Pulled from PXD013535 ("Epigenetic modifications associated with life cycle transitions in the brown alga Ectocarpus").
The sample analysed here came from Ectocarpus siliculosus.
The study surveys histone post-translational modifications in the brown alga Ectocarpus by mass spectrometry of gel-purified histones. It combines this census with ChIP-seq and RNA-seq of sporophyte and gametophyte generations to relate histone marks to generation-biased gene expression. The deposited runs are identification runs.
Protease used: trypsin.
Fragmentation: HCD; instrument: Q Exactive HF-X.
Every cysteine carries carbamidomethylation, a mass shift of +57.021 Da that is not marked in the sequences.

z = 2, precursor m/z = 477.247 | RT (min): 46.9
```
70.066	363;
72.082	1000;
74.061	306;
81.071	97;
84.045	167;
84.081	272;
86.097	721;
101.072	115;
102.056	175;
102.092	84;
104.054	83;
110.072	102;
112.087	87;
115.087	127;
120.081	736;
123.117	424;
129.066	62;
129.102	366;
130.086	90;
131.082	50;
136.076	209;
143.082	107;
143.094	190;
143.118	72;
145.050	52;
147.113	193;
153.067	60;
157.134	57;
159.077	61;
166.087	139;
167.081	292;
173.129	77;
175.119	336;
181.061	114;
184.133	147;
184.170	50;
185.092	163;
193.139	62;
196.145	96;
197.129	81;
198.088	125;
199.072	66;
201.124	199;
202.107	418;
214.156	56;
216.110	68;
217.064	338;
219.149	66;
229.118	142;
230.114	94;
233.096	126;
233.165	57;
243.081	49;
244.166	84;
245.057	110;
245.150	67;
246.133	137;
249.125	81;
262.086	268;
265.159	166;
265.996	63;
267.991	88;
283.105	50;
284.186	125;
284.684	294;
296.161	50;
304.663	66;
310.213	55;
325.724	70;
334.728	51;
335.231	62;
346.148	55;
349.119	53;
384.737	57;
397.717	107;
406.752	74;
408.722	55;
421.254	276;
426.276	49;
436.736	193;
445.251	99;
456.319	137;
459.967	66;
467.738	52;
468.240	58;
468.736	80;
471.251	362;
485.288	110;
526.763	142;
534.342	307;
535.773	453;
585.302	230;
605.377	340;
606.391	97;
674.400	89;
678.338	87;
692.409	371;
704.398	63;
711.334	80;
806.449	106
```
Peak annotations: 72.082 -> immonium V; 86.097 -> immonium L/I; 104.054 -> immonium M; 112.087 -> immonium R-NH3; 120.081 -> immonium F; 166.087 -> y1+; 198.088 -> b2-CH4SO+; 245.057 -> b2-NH3+; 262.086 -> b2+; 265.159 -> y2+; 349.119 -> b3+; 421.254 -> y3+; 445.251 -> precursor-CH4SO++; 468.240 -> precursor-H2O++; 468.736 -> precursor-NH3++; 534.342 -> y4+; 605.377 -> y5+; 674.400 -> y6-H2O+; 692.409 -> y6+; 806.449 -> y7+
Possible sequences:
* M[Oxidation]NSAIRVF, 99%
PTMs: oxidation on M1
Elemental formula: C41H68N12O12S
Monoisotopic mass: 952.4800 Da
Share of listed intensity explained: 33%
Bonds covered: 7 of 7
Protein's organism: Ectocarpus siliculosus